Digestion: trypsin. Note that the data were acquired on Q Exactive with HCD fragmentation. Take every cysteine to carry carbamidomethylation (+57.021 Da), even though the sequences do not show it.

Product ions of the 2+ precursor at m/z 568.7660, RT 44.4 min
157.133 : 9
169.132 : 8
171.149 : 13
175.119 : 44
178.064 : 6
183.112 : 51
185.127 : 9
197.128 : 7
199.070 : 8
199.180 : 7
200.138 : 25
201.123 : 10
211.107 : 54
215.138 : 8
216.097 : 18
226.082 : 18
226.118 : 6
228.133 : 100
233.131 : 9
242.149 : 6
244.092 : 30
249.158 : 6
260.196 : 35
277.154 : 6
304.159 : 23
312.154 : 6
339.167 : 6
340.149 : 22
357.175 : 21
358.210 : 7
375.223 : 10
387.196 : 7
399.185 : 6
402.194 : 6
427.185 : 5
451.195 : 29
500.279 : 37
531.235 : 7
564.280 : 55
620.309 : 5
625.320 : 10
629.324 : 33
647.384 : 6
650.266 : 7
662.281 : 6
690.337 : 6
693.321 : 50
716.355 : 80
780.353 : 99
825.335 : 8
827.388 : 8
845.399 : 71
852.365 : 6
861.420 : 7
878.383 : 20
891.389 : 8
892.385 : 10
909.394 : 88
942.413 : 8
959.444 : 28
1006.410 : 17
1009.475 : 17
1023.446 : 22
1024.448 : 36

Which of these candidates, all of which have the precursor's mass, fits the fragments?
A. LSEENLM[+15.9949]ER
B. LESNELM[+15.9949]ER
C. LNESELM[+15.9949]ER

C fits best. The b and y ions that match come to 6 for A, 6 for B and 10 for C.

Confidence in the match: confident, 99%
Interpreted peaks:
228.133	b2
780.353	y6
909.394	y7
716.355	y6-CH4SO
845.399	y7-CH4SO
564.280	y4
211.107	b2-NH3
693.321	y5
175.119	y1
500.279	y4-CH4SO
629.324	y5-CH4SO
244.092	internal NE
451.195	y3
959.444	y8-CH4SO
200.138	a2
304.159	y2
1023.446	y8
340.149	b3-NH3
357.175	b3
226.082	internal NE-H2O
216.097	internal NE-CO
1006.410	y8-NH3
891.389	y7-H2O
387.196	y3-CH4SO
339.167	b3-H2O
427.185	b4-NH3